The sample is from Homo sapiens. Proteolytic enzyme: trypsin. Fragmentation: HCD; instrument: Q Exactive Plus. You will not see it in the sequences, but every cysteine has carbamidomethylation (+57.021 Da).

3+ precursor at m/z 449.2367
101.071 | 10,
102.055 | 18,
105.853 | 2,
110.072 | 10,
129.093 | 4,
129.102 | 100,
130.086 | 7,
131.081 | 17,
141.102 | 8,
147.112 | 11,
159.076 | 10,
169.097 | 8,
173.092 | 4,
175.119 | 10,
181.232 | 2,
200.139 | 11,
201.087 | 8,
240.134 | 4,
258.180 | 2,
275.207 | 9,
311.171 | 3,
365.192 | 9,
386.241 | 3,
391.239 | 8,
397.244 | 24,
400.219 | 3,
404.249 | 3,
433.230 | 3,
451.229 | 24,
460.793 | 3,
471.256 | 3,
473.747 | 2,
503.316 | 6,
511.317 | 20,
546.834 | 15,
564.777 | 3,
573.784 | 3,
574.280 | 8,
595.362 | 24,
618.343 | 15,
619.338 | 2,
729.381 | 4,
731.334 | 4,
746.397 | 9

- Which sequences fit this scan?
  AKEAAEQDVEKK
Est. probability: 99%

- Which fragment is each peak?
  101.071 -> Q immonium | 102.055 -> E immonium | 129.102 -> y1-18 | 130.086 -> y1-17 | 147.112 -> y1 | 200.139 -> b2 | 258.180 -> y2-17 | 275.207 -> y2 | 311.171 -> b3-18 | 365.192 -> y6-17^2 | 386.241 -> y3-18 | 400.219 -> b4 | 404.249 -> y3 | 471.256 -> b5 | 473.747 -> y8^2 | 503.316 -> y4 | 564.777 -> y10-18^2 | 573.784 -> y10^2 | 618.343 -> y5 | 729.381 -> y6-17 | 746.397 -> y6

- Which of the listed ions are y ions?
  y1, y2, y3, y4, y5, y6, y8 and y10.

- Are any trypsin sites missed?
  The chain stayed uncut after K2 and K11, which makes 2.

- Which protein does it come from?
  Large ribosomal subunit protein eL13 (RPL13, P26373), residues 199 to 210.